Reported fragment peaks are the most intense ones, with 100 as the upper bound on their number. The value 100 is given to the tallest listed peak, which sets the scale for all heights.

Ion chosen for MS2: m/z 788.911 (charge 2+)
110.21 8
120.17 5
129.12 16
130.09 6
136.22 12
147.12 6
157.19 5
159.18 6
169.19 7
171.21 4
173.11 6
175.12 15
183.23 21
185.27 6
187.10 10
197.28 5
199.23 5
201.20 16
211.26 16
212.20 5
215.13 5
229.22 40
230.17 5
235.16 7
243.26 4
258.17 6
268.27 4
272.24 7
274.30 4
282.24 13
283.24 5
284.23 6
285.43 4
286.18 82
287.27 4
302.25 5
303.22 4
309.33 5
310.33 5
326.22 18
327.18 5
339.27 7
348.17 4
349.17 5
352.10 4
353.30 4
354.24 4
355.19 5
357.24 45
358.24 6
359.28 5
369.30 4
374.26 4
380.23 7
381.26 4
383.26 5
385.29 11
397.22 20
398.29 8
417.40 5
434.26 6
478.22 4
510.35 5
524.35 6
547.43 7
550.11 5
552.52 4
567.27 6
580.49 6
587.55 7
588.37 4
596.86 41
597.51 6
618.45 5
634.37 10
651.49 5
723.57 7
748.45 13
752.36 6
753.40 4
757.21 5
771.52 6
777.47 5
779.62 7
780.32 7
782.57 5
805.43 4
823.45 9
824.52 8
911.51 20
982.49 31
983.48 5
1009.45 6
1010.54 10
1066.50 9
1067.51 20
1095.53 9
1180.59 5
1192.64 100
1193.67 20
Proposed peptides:
- VEGVPLAYNSLC[Carbamidomethyl]VR (0.99)
Molecular formula: C69H113N19O21S
Calculated mass: 1575.8079 Da
Backbone bonds with an ion: 12 of 13
Organism: Salmonella phage
Precursor neutral mass: 1575.807 Da
Order not shown by the fragments: V1-E2
Interpreted peaks: 1192.64 is y(10), 286.18 is b(3), 357.24 is a(4), 596.86 is y(10)^2, 229.22 is b(2), 982.49 is y(8), 911.51 is y(7), 1193.67 is y(10) iso1, 201.20 is a(2), 211.26 is b(2)-H2O, 175.12 is y(1), 748.45 is y(6), 136.22 is Imm-Y, 385.29 is b(4), 634.37 is y(5), 1095.53 is y(9), 547.43 is y(4), 434.26 is y(3), 258.17 is a(3), 157.19 is y(1)-H2O, 983.48 is y(8) iso1, 274.30 is y(2)

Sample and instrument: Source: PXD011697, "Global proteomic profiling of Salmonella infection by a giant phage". Source species: Salmonella phage SPN3US. Conditions of this sample: material: cells; medium: M9CA medium with glucose. The digestion used trypsin. The experiment used Orbitrap Fusion Lumos as its mass spectrometer. Fragment m/z values are accurate only to about 0.5.